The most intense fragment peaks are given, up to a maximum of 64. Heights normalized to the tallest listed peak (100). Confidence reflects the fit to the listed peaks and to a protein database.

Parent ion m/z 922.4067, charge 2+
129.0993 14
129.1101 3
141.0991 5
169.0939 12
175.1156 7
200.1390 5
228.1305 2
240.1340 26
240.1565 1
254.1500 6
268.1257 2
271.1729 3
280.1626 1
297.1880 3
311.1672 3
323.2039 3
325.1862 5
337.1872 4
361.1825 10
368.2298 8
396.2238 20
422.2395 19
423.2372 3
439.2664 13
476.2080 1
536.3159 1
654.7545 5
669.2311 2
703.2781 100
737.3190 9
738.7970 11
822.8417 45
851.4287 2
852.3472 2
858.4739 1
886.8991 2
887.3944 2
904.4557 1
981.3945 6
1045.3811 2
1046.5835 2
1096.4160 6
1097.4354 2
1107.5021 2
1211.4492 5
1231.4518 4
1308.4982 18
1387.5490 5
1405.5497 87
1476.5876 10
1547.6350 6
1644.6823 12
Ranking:
1) AKPAAPPDDEDNFDADR | 0.99
Formula: C77H114N22O31 | Theoretical neutral mass: 1842.8020 Da | Intensity explained: 82% | Order not fixed by the main ion series: N12-F13, A15-D16
Annotated peaks: 175.1156 -> y1, 361.1825 -> y3, 476.2080 -> y4, 737.3190 -> y6, 852.3472 -> y7, 981.3945 -> y8, 1096.4160 -> y9, 1211.4492 -> y10, 1308.4982 -> y11, 654.7545 -> y11²⁺, 1405.5497 -> y12, 703.2781 -> y12²⁺, 1476.5876 -> y13, 738.7970 -> y13²⁺, 1547.6350 -> y14, 1644.6823 -> y15, 822.8417 -> y15²⁺, 886.8991 -> y16²⁺, 200.1390 -> b2, 297.1880 -> b3, 368.2298 -> b4, 439.2664 -> b5, 536.3159 -> b6, 1107.5021 -> b11, 1387.5490 -> y12-H2O, 280.1626 -> b3-NH3, 422.2395 -> b5-NH3, 240.1340 -> internal PAA, 337.1872 -> internal PAAP, 669.2311 -> internal PPDDED, 887.3944 -> y16²⁺ iso1

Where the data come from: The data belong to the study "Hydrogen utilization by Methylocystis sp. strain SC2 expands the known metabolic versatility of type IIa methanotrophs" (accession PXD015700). The material is from Methylocystis hydrogenophila. Enzymatic digestion was performed using trypsin. Tandem mass spectra were obtained on Q Exactive.